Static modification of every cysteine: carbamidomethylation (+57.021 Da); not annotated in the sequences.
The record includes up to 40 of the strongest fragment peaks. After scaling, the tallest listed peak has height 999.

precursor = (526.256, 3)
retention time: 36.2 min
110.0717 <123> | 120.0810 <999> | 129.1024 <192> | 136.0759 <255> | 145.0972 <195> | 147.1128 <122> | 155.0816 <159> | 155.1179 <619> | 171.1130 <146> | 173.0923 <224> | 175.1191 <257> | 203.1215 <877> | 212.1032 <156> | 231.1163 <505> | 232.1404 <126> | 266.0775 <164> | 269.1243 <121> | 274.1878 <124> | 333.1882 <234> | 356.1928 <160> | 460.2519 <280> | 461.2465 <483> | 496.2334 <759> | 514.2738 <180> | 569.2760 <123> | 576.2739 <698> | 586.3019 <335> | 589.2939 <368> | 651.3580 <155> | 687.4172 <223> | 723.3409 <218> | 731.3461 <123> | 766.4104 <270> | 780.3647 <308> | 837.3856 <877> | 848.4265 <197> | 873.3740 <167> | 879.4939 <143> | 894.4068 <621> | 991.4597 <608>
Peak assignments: 175.1191 -> y1 +R | 232.1404 -> y2 +G | 333.1882 -> y3 +T | 461.2465 -> y4 +Q | 576.2739 -> y5 +D | 723.3409 -> y6 +F | 780.3647 -> y7 +G | 837.3856 -> y8 +G | 894.4068 -> y9 +G | 991.4597 -> y10 +P | 496.2334 -> y10++ | 231.1163 -> b2 +VM | 586.3019 -> b6 | 569.2760 -> b6-NH3 | 203.1215 -> a2 | 155.0816 -> internal PG | 171.1130 -> internal IG | 212.1032 -> internal NP | 269.1243 -> internal NPG | 356.1928 -> internal IGAN | 120.0810 -> immonium F
Possible sequences: {"VMIGANPGGGFDQTGR": 0.99}
Formula: C66H105N21O22S
Calculated mass: 1575.7464 Da
Share of listed intensity explained: 68%
Backbone bonds with an ion: 11 of 15
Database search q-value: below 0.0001
Protein: Probable extra-cytoplasmic solute receptor,putative component of transport system, tripartite tricarboxylate transport (TTT) family (H16_A3718, Q0K5E7)
Species: Cupriavidus necator
Measured neutral mass: 1575.746 Da
Order not shown by the fragments: V1-M2, I3-N6

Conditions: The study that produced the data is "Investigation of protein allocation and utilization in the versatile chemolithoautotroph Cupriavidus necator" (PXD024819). The origin of the sample is Cupriavidus necator H16. Sample conditions: strain: H16 (DSM 428); genome: GCA_000009285.2; material: whole cells; setting: chemostat steady state; medium: minimal medium, ammonium limitation (fructose carbon source); dilution rate: 0.20 per hour. Enzymatic digestion was performed using trypsin. Mass spectrometer: Q Exactive HF. Fragmentation method: HCD.